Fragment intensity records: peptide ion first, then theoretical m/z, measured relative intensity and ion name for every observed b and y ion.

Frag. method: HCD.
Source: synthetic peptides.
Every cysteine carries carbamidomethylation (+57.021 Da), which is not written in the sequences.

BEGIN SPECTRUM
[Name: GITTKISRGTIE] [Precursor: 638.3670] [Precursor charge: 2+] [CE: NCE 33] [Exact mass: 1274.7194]
|ProductMz|height [%]|label|
|-----|-----|-----|
|148.060|30|y_1|
|171.113|46|b_2|
|261.145|11|y_2|
|272.160|25|b_3|
|373.208|5|b_4|
|419.214|1|y_4|
|429.264|9|b_8(2+)|
|452.267|27|y_8(2+)|
|457.775|2|b_9(2+)|
|501.303|4|b_5|
|502.790|26|y_9(2+)|
|508.298|15|b_10(2+)|
|553.314|63|y_10(2+)|
|564.840|16|b_11(2+)|
|575.315|8|y_5|
|609.856|5|y_11(2+)|
|614.387|10|b_6|
|662.347|59|y_6|
|701.419|1|b_7|
|775.431|100|y_7|
|857.520|5|b_8|
|903.526|46|y_8|
|914.542|1|b_9|
|1004.573|36|y_9|
|1015.589|6|b_10|
|1105.621|33|y_10|
END SPECTRUM

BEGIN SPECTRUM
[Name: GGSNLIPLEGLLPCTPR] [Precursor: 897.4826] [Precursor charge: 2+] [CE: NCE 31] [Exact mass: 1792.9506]
|ProductMz|height [%]|label|
|-----|-----|-----|
|202.082|2|b_3|
|272.172|2|y_2|
|316.125|3|b_4|
|429.209|18|b_5|
|542.293|9|b_6|
|626.840|3|y_11(2+)|
|630.303|20|y_5|
|683.382|1|y_12(2+)|
|743.387|5|y_6|
|856.471|1|y_7|
|913.492|11|y_8|
|1042.535|5|y_9|
|1155.619|2|y_10|
|1252.672|100|y_11|
|1365.756|5|y_12|
END SPECTRUM

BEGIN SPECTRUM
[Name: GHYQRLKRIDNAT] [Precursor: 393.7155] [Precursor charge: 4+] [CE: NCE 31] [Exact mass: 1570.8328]
|ProductMz|height [%]|label|
|-----|-----|-----|
|195.088|100|b_2|
|243.608|1|b_4(2+)|
|295.168|5|b_7(3+)|
|347.202|55|b_8(3+)|
|358.151|30|b_3|
|362.884|5|y_9(3+)|
|378.201|5|b_6(2+)|
|384.896|2|b_9(3+)|
|405.570|4|y_10(3+)|
|423.239|32|b_10(3+)|
|442.248|12|b_7(2+)|
|459.925|70|y_11(3+)|
|461.253|56|b_11(3+)|
|486.210|24|b_4|
|505.611|18|y_12(3+)|
|543.823|85|y_9(2+)|
|607.852|32|y_10(2+)|
|689.383|11|y_11(2+)|
END SPECTRUM

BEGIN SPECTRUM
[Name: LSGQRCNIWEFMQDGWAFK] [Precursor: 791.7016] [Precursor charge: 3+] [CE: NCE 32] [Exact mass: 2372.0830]
|ProductMz|height [%]|label|
|-----|-----|-----|
|147.113|22|y_1|
|183.113|2|y_3(2+)|
|201.123|17|b_2|
|294.181|33|y_2|
|365.218|37|y_3|
|408.693|26|b_7(2+)|
|465.235|23|b_8(2+)|
|491.726|4|y_8(2+)|
|542.305|7|b_5|
|551.298|11|y_4|
|558.274|28|b_9(2+)|
|565.260|2|y_9(2+)|
|608.319|54|y_5|
|622.796|53|b_10(2+)|
|696.330|12|b_11(2+)|
|702.335|4|b_6|
|722.821|2|y_11(2+)|
|723.346|49|y_6|
|816.378|70|b_7|
|851.405|60|y_7|
|929.462|100|b_8|
|982.445|60|y_8|
|994.451|2|y_15(2+)|
|1040.462|2|b_17(2+)|
|1086.991|7|y_17(2+)|
|1115.542|28|b_9|
|1129.514|64|y_9|
|1130.507|52|y_18(2+)|
|1244.584|30|b_10|
|1258.556|32|y_10|
|1391.652|7|b_11|
|1444.635|12|y_11|
END SPECTRUM

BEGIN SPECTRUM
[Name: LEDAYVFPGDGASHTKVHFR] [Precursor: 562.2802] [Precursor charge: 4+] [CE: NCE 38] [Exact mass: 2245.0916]
|ProductMz|height [%]|label|
|-----|-----|-----|
|175.119|57|y_1|
|243.134|24|b_2|
|322.187|24|y_2|
|358.161|36|b_3|
|429.198|23|b_4|
|459.246|53|y_3|
|462.762|5|y_7(2+)|
|470.241|28|y_13(3+)|
|506.278|20|y_8(2+)|
|541.796|4|y_9(2+)|
|558.315|40|y_4|
|570.307|44|y_10(2+)|
|592.261|23|b_5|
|627.821|27|y_11(2+)|
|656.331|64|y_12(2+)|
|686.410|43|y_5|
|691.330|5|b_6|
|704.858|100|y_13(2+)|
|778.392|7|y_14(2+)|
|787.457|65|y_6|
|924.516|37|y_7|
|1011.548|30|y_8|
|1139.607|5|y_10|
END SPECTRUM

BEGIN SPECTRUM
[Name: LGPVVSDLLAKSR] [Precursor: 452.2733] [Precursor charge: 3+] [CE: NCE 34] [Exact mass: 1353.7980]
|ProductMz|height [%]|label|
|-----|-----|-----|
|171.113|16|b_2|
|175.119|8|y_1|
|195.627|2|y_3(2+)|
|231.145|8|y_4(2+)|
|262.151|16|y_2|
|268.166|4|b_3|
|287.687|12|y_5(2+)|
|344.229|25|y_6(2+)|
|367.234|2|b_4|
|390.246|28|y_3|
|401.743|12|y_7(2+)|
|445.259|61|y_8(2+)|
|461.283|81|y_4|
|494.793|100|y_9(2+)|
|544.327|35|y_10(2+)|
|574.367|36|y_5|
|592.854|10|y_11(2+)|
|621.364|13|y_12(2+)|
|668.361|1|b_7|
|687.451|16|y_6|
|802.478|16|y_7|
|889.510|54|y_8|
|988.579|26|y_9|
|1087.647|6|y_10|
END SPECTRUM

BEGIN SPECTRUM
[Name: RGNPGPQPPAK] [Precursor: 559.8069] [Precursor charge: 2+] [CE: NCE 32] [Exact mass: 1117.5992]
|ProductMz|height [%]|label|
|-----|-----|-----|
|147.113|8|y_1|
|218.150|2|y_2|
|241.627|4|b_5(2+)|
|290.154|4|b_6(2+)|
|315.203|14|y_3|
|328.173|12|b_3|
|354.183|10|b_7(2+)|
|402.709|11|b_8(2+)|
|412.255|76|y_4|
|451.236|2|b_9(2+)|
|482.247|26|b_5|
|579.300|4|b_6|
|637.367|2|y_6|
|694.388|1|y_7|
|707.358|100|b_7|
|791.441|5|y_8|
|804.411|2|b_8|
|972.501|10|b_10|
END SPECTRUM

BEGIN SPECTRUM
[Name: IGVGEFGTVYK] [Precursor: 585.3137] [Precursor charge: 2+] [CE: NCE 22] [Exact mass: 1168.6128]
|ProductMz|height [%]|label|
|-----|-----|-----|
|147.113|9|y_1|
|171.113|26|b_2|
|270.181|22|b_3|
|310.176|13|y_2|
|327.203|4|b_4|
|456.245|9|b_5|
|500.261|43|y_9(2+)|
|528.772|9|y_10(2+)|
|567.314|17|y_5|
|714.382|30|y_6|
|843.425|17|y_7|
|900.446|100|y_8|
|999.515|26|y_9|
|1056.536|52|y_10|
END SPECTRUM

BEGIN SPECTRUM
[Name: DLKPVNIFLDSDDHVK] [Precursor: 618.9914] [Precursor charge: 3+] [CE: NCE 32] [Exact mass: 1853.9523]
|ProductMz|height [%]|label|
|-----|-----|-----|
|147.113|9|y_1|
|229.118|11|b_2|
|246.181|7|y_2|
|334.192|12|b_6(2+)|
|350.667|4|y_6(2+)|
|357.213|5|b_3|
|383.240|20|y_3|
|390.734|10|b_7(2+)|
|408.180|4|y_7(2+)|
|464.269|2|b_8(2+)|
|464.722|8|y_8(2+)|
|498.267|14|y_4|
|538.256|6|y_9(2+)|
|553.334|21|b_5|
|594.798|1|y_10(2+)|
|613.294|11|y_5|
|667.377|88|b_6|
|700.326|36|y_6|
|749.880|8|y_13(2+)|
|780.461|76|b_7|
|813.928|6|y_14(2+)|
|815.353|100|y_7|
|927.530|19|b_8|
|928.437|75|y_8|
|1075.505|29|y_9|
|1188.589|3|y_10|
|1302.632|3|y_11|
END SPECTRUM

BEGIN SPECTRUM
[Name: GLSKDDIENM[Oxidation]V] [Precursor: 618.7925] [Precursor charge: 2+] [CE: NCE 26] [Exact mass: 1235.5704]
|ProductMz|height [%]|label|
|-----|-----|-----|
|118.086|3|y_1|
|171.113|17|b_2|
|258.145|5|b_3|
|265.122|39|y_2|
|379.165|27|y_3|
|386.240|2|b_4|
|429.714|2|b_8(2+)|
|486.735|36|b_9(2+)|
|508.207|9|y_4|
|533.740|3|y_9(2+)|
|560.253|100|b_10(2+)|
|616.294|17|b_6|
|621.291|2|y_5|
|729.378|42|b_7|
|851.345|2|y_7|
|858.420|49|b_8|
|972.463|60|b_9|
|979.440|3|y_8|
|1066.472|23|y_9|
|1119.499|12|b_10|
END SPECTRUM

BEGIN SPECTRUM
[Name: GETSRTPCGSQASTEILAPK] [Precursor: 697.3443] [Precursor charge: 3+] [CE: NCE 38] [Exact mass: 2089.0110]
|ProductMz|height [%]|label|
|-----|-----|-----|
|147.113|21|y_1|
|187.071|30|b_2|
|244.166|100|y_2|
|288.119|2|b_3|
|315.203|40|y_3|
|428.287|14|y_4|
|445.195|2|b_8(2+)|
|473.706|2|b_9(2+)|
|517.222|5|b_10(2+)|
|531.252|18|b_5|
|541.371|13|y_5|
|616.770|2|b_12(2+)|
|632.300|21|b_6|
|670.413|8|y_6|
|771.461|8|y_7|
|858.493|26|y_8|
|889.383|14|b_8|
|946.405|13|b_9|
|952.481|2|y_18(2+)|
|1033.437|15|b_10|
|1161.495|2|b_11|
END SPECTRUM

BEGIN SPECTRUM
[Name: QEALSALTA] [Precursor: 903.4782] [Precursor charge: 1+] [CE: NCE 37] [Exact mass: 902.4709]
|ProductMz|height [%]|label|
|-----|-----|-----|
|191.103|9|y_2|
|258.108|70|b_2|
|329.146|100|b_3|
|442.230|10|b_4|
|529.262|5|b_5|
|600.299|3|b_6|
END SPECTRUM

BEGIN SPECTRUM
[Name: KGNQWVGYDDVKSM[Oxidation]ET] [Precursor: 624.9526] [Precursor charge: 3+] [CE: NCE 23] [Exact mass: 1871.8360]
|ProductMz|height [%]|label|
|-----|-----|-----|
|120.066|50|y_1|
|186.124|1|b_2|
|249.108|6|y_2|
|300.167|3|b_3|
|307.656|42|b_5(2+)|
|355.673|3|y_6(2+)|
|357.190|15|b_6(2+)|
|385.701|13|b_7(2+)|
|396.144|2|y_3|
|413.187|5|y_7(2+)|
|428.225|18|b_4|
|467.233|12|b_8(2+)|
|470.700|6|y_8(2+)|
|483.176|8|y_4|
|524.746|9|b_9(2+)|
|552.232|14|y_9(2+)|
|580.742|9|y_10(2+)|
|582.259|13|b_10(2+)|
|611.271|59|y_5|
|614.305|66|b_5|
|630.277|7|y_11(2+)|
|631.794|3|b_11(2+)|
|710.339|25|y_6|
|713.373|88|b_6|
|723.316|3|y_12(2+)|
|739.357|7|b_13(2+)|
|770.394|92|b_7|
|812.875|34|b_14(2+)|
|825.366|41|y_7|
|877.396|100|b_15(2+)|
|933.458|26|b_8|
|940.393|58|y_8|
|1048.485|8|b_9|
|1103.456|8|y_9|
|1160.478|32|y_10|
|1163.512|18|b_10|
|1262.580|10|b_11|
END SPECTRUM